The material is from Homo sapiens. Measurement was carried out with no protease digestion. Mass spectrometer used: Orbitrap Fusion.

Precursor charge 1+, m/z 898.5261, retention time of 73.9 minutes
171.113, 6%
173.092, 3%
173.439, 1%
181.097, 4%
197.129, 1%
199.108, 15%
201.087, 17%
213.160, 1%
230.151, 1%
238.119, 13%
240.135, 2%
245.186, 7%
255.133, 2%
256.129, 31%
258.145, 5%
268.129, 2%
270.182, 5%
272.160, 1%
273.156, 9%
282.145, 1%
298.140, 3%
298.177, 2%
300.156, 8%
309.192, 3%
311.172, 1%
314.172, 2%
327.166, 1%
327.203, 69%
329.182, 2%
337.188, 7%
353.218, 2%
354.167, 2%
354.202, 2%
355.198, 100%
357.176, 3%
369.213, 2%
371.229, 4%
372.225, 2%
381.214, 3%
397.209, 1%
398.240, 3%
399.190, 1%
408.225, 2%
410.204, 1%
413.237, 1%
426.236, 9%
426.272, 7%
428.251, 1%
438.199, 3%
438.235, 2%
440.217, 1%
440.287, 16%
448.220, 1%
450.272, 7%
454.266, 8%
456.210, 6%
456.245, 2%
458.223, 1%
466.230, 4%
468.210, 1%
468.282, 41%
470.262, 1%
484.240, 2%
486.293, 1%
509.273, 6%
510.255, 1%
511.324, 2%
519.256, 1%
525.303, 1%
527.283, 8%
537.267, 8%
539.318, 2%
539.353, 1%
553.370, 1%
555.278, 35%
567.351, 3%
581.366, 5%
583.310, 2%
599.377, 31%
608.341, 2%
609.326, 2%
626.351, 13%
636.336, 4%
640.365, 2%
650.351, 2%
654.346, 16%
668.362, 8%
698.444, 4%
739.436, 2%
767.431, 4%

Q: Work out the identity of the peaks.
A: 245.186 is y(2) | 599.377 is y(6) | 698.444 is y(7) | 201.087 is b(2) | 300.156 is b(3) | 397.209 is b(4) | 555.278 is b(6) | 654.346 is b(7) | 767.431 is b(8) | 581.366 is y(6)-18 | 537.267 is b(6)-18 | 636.336 is b(7)-18 | 173.092 is a(2) | 272.160 is a(3) | 369.213 is a(4) | 527.283 is a(6) | 626.351 is a(7) | 739.436 is a(8) | 238.119 is PTG-18 internal | 240.135 is TGV-18 internal | 256.129 is PTG internal | 258.145 is TGV internal | 270.182 is GVI internal | 298.177 is VPT internal | 355.198 is VPTG internal | 371.229 is TGVI internal | 468.282 is PTGVI internal

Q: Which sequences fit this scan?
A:
1. AEVPTGVII [very strong, 99%]

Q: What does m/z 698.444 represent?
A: Peak m/z 698.444 -> y(7): the last 7 residues (VPTGVII), charge 1+.